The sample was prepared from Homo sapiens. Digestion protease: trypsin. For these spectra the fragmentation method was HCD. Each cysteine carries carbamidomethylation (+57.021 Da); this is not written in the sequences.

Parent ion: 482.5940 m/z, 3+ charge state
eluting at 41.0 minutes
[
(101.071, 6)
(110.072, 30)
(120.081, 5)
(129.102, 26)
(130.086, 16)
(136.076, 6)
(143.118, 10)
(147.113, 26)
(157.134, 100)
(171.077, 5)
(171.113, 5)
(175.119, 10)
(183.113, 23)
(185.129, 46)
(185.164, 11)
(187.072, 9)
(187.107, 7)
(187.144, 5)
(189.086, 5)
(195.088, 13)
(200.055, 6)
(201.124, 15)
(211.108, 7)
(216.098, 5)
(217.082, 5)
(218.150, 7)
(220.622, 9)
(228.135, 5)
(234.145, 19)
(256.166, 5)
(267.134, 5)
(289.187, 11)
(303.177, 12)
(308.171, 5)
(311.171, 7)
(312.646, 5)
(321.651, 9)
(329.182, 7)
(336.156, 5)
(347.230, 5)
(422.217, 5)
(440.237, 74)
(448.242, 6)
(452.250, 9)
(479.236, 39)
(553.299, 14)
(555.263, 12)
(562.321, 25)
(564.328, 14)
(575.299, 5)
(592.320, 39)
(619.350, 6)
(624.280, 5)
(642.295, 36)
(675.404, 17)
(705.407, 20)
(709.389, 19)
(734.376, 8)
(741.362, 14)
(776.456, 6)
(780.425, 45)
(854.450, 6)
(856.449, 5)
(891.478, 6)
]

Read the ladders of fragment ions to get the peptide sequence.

The precursor at m/z 482.5940 with charge 3+ has a neutral mass of 1444.760 Da.

In the y series, reading runs from the C-terminus and begins at water plus a proton (19.018):
y1 175.119: +156.101 = R
y? 303.177: +128.058 = a gap (could be Q, or A + G, in either order)
y? 440.237: +137.060 = H
y? 555.263: +115.026 = possibly D
y? 642.295: +87.032 = S
y? 741.362: +99.067 = V
y? 854.450: +113.088 = L/I
Mass difference, last y ion to MH+: 591.32 = an open gap

b series | from N-terminus | start H+ (1.007):
b2 195.088: +194.081 = a gap (could be G + H, in either order)
b3 308.171: +113.083 = L/I
b4 422.217: +114.046 = N
b5 479.236: +57.019 = G
b6 592.320: +113.084 = L/I
b7 705.407: +113.087 = L/I

Sequence with mass gaps: [194.081]LNGLLVS[115.026]H[128.058]R. Any L could be I.

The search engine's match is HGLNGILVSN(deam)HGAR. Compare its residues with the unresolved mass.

194.081 = HG (calculated 194.080)
115.026 = N(deam) (calculated 115.027)
128.058 = GA (calculated 128.059)
Peptide mass: 1444.754 Da (calculated).

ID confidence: firm, 99%
Annotated peaks: immonium H (110.072) | y1 (175.119) | b2 (195.088) | y4++ (220.622) | y3 (303.177) | b3 (308.171) | y6-H2O++ (312.646) | y6++ (321.651) | b4 (422.217) | y4 (440.237) | b5 (479.236) | y5 (555.263) | a6 (564.328) | b6-NH3 (575.299) | b6 (592.320) | y6-H2O (624.280) | y6 (642.295) | b7 (705.407) | y7 (741.362) | y8 (854.450)